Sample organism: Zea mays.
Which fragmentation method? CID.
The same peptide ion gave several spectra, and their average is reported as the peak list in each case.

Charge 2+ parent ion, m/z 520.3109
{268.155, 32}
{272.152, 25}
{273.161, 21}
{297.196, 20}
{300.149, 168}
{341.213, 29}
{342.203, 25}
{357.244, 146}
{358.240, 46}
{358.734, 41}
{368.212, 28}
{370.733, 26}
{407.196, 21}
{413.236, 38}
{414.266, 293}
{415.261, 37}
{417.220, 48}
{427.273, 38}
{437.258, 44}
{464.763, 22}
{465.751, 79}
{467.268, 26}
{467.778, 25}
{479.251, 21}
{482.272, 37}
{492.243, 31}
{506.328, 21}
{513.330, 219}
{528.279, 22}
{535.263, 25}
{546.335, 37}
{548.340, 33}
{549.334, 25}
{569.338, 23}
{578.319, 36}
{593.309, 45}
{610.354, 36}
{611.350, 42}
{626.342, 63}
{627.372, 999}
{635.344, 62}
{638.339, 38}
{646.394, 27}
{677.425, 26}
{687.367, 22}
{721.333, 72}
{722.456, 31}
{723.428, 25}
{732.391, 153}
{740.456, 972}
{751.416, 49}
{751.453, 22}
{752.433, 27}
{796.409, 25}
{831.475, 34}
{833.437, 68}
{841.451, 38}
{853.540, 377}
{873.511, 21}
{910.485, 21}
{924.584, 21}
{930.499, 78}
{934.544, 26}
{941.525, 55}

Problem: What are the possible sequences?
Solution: DALINVGPLK
How sure: 99%

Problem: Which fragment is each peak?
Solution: 272.152 = a3, 300.149 = b3, 341.213 = int. LIN, 357.244 = y3, 370.733 = y7 2+, 413.236 = b4, 414.266 = y4, 427.273 = y8 2+, 513.330 = y5, 610.354 = y6-NH3, 626.342 = b6, 627.372 = y6, 723.428 = y7-NH3, 740.456 = y7, 853.540 = y8, 924.584 = y9